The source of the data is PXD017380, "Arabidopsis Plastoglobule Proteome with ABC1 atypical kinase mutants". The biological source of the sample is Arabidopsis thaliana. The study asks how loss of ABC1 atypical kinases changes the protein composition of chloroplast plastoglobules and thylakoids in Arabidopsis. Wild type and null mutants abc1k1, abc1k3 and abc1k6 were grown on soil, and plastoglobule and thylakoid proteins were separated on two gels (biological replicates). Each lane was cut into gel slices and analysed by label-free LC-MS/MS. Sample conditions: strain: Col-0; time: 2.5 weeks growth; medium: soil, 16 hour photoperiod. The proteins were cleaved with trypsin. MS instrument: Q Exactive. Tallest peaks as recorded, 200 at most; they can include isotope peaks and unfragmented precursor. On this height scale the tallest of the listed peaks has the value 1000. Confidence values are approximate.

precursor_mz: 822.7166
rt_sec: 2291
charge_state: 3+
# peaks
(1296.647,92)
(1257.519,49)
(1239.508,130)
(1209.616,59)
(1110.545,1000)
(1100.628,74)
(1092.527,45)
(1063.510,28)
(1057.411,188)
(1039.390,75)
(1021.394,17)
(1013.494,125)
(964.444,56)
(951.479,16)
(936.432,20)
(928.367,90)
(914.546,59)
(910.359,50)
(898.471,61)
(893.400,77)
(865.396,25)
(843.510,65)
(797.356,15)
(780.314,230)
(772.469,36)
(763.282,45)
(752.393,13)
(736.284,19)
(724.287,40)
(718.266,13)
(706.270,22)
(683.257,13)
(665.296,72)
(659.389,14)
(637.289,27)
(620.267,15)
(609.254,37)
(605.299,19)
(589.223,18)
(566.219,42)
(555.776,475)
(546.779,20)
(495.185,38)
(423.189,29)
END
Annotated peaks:
ion	m/z
y10	1110.545
y10^2	555.776
b10	1057.411
b12-H2O	1239.508
y9	1013.494
y12	1296.647
b9	928.367
y8	898.471
y11	1209.616
b9-H2O	910.359
b12	1257.519
y10-H2O	1092.527
internal-PDEH(+15.99)A	566.219
b7	724.287
internal-PDEH(+15.99)	495.185
b6	609.254
b4	423.189
b7-H2O	706.270
y7-NH3	752.393
Assignment: TGYTGEDGFEISVPDEH(+15.99)AVDLAK
P(correct): 0.30
Other contenders: another sequence or form (0.70)